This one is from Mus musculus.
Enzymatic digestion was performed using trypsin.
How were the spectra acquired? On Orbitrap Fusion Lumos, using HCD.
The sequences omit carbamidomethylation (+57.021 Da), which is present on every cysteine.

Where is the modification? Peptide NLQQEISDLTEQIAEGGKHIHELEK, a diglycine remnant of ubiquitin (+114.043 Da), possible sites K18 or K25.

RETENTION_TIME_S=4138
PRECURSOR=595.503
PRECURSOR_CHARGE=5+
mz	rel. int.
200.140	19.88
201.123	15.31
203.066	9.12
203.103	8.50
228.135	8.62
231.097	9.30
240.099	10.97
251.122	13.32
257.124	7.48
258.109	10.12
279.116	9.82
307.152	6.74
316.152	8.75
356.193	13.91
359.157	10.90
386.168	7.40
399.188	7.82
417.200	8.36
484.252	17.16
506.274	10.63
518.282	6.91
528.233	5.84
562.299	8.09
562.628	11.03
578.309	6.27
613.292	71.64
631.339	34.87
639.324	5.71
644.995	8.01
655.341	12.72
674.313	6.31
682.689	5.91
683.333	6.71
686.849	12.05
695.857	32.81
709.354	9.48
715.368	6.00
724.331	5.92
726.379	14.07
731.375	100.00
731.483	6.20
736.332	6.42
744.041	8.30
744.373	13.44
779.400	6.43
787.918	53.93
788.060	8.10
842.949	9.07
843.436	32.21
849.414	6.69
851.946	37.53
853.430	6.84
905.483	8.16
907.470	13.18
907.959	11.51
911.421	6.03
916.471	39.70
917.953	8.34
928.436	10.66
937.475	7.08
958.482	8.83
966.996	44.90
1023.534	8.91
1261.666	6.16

With the modification on K18 there is a fit to y_4 at 518.282, y_5 at 655.341 and y_7 at 905.483; with it on K25 there is not. Assigned site K18: NLQQEISDLTEQIAEGGK[GG]HIHELEK.

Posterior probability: 0.99
Fragment ions:
a_2: 200.140
internal IS: 201.123
internal SD: 203.066
internal TE-CO: 203.103
b_2: 228.135
internal TE: 231.097
internal QE-H2O: 240.099
internal QQ: 257.124
internal QE: 258.109
internal ISD: 316.152
b_3: 356.193
internal TEQ: 359.157
internal QQE: 386.168
internal SDLT: 417.200
b_4: 484.252
y_4: 518.282
b_5: 613.292
y_10(2+): 631.339
y_16(3+): 644.995
y_5: 655.341
y_17(3+): 682.689
y_11-H2O(2+): 686.849
y_11(2+): 695.857
b_6-NH3: 709.354
b_6: 726.379
y_12(2+): 731.375
y_13-NH3(2+): 779.400
y_13(2+): 787.918
y_14-H2O(2+): 842.949
y_14-NH3(2+): 843.436
y_14(2+): 851.946
y_7: 905.483
y_15-H2O(2+): 907.470
y_15-NH3(2+): 907.959
y_15(2+): 916.471
b_8: 928.436
y_16-NH3(2+): 958.482
y_16(2+): 966.996
y_17(2+): 1023.534
y_10: 1261.666